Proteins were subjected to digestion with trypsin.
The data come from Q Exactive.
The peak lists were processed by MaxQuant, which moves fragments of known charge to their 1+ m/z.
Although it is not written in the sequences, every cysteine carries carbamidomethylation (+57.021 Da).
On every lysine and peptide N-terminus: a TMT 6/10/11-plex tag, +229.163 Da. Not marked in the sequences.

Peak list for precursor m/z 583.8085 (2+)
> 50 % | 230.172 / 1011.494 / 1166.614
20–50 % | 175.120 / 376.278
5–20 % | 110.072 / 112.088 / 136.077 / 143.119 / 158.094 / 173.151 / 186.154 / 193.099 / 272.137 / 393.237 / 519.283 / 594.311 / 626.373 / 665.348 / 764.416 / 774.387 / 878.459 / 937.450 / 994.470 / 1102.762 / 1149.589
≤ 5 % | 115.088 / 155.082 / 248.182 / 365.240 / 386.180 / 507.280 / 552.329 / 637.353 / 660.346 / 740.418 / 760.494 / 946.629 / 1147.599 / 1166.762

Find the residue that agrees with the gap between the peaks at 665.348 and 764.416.
The distance between the peaks is 99.068, which fits the residue mass of valine (V), 99.068.

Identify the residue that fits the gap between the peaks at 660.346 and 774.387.
The two peaks differ by 114.041; this matches asparagine (N), residue mass 114.043.

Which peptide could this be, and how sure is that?
YNSAVNNR
Estimated confidence: 99%
Not ruled out: n/a

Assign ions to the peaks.
112.088	immonium R-NH3
136.077	immonium Y
158.094	y1-NH3
175.120	y1
230.172	tag ion
272.137	y2-NH3
365.240	a1
386.180	y3-NH3
393.237	b1
507.280	b2
594.311	b3
637.353	a4
660.346	y6
665.348	b4
764.416	b5
774.387	y7
878.459	b6
1166.614	parent

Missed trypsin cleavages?
It has none.

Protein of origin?
Tol-Pal system protein TolQ (exbB2, Q0K7W2), residues 72 to 79 (shared; other genes: 1).

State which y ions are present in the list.
y1, y6 and y7.

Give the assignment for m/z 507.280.
m/z 507.280 is assigned as b2, that is, the first 2 residues (YN), charge 1+.